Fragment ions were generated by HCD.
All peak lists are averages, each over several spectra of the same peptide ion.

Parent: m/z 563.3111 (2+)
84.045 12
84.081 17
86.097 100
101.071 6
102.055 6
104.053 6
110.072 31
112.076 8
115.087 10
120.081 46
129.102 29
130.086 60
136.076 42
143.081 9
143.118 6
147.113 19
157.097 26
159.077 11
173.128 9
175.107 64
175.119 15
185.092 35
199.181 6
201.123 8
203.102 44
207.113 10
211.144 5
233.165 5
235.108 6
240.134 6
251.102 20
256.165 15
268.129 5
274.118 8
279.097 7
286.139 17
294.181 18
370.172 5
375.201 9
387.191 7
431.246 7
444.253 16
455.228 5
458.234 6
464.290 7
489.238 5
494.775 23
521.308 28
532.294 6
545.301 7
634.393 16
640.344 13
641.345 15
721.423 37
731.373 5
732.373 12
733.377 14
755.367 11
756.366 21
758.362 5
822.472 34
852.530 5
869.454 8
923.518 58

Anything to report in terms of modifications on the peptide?
No reportable modification.

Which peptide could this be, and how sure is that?
1. TTTTSLGGLFK | high, 99%

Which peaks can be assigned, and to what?
84.081 -> imm(K-NH3); 86.097 -> imm(L/I); 120.081 -> imm(F); 129.102 -> y1-H2O; 130.086 -> y1-NH3; 147.113 -> y1; 173.128 -> SL-CO internal; 175.107 -> a2; 185.092 -> b2-H2O; 201.123 -> SL internal; 203.102 -> b2; 286.139 -> b3-H2O; 294.181 -> y2; 375.201 -> GGLF internal; 387.191 -> b4-H2O; 464.290 -> y4; 521.308 -> y5; 634.393 -> y6; 721.423 -> y7; 822.472 -> y8; 923.518 -> y9

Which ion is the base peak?
mz=86.097; ion=imm(L/I); description=the immonium ion of leucine or isoleucine

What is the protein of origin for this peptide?
GTP cyclohydrolase 1 (folE, P0A6T5), residues 195 to 205.

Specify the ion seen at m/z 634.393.
The peak at m/z 634.393 comes from y6, that is, the last 6 residues (LGGLFK), charge 1+.

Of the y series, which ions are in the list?
y1, y2, y4, y5, y6, y7, y8 and y9.